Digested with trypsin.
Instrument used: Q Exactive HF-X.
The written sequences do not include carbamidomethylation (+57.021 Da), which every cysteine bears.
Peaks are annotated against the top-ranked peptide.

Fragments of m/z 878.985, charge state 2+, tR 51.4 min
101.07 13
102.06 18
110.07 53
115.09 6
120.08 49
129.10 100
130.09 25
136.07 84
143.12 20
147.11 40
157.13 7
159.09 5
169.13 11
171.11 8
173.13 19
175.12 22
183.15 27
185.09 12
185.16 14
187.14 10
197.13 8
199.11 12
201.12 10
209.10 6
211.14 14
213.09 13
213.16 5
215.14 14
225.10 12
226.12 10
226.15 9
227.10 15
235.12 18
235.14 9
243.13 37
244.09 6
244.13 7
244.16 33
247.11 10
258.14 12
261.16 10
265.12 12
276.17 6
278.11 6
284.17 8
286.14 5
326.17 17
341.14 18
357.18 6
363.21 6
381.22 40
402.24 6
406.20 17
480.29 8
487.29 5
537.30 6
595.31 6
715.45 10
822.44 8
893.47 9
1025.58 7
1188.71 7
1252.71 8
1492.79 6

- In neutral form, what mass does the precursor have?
  The calculation (m/z − 1.00728) × 2 returns 1755.955 Da.

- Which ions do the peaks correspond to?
  immonium E	102.06
immonium H	110.07
y1-H2O	129.10
y1-NH3	130.09
immonium Y	136.07
y1	147.11
a2	215.14
b2	243.13
int(GIS)	258.14
y2	284.17
y3-H2O	363.21
y3	381.22
b3	406.20
y4	480.29
y15 2+	822.44
y9	1025.58
y12-CH4SO	1188.71
y12	1252.71

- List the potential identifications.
  - LEYVGGISM[Oxidation]LVVVPHK [99%]

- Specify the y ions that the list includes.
  y1, y2, y3, y4, y9, y12 and y15.

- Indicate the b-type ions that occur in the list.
  b2 and b3.

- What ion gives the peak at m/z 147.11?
  m/z 147.11: y1, the last residue (K), charge 1+.